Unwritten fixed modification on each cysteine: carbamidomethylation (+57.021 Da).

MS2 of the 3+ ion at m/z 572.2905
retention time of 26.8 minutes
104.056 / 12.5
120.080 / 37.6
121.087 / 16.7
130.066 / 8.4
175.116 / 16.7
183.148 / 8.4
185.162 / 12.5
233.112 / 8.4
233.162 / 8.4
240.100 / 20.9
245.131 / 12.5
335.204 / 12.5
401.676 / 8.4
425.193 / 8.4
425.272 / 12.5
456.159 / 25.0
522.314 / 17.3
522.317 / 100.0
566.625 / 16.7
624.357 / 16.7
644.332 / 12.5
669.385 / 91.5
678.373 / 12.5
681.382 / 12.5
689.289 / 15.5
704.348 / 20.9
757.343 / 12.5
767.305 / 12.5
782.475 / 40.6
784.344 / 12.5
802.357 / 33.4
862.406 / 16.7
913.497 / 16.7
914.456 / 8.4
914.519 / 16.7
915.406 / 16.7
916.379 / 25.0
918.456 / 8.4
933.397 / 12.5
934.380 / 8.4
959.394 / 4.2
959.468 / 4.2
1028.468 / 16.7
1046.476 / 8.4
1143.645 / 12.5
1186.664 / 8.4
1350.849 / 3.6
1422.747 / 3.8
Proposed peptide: QQDTTDLMLFPIHR 90%
Modifications: none; Elemental formula: C75H119N21O23S; Theoretical neutral mass: 1713.8508 Da; Precursor error: -0.7 ppm; Backbone bonds with an ion: 5 of 13; Order taken from the database: Q1-L7, P11-H13
Assignments: {"175.116": "y1+", "522.314": "y4+", "669.385": "y5+", "782.475": "y6+", "913.497": "y7+", "802.357": "b7+", "933.397": "b8+", "1046.476": "b9+", "240.100": "b2-NH3+", "784.344": "b7-H2O+", "915.406": "b8-H2O+", "916.379": "b8-NH3+", "1028.468": "b9-H2O+", "566.625": "parent-NH3+++", "245.131": "int(LM)", "120.080": "imm(F)"}

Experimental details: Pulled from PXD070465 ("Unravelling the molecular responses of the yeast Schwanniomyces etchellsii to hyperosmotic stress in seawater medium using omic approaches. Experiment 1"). The sample: organism: Schwanniomyces etchellsii; strain: CECT 11406; material: yeast cells. The proteins underwent trypsin digestion. Instrument = TripleTOF 6600+.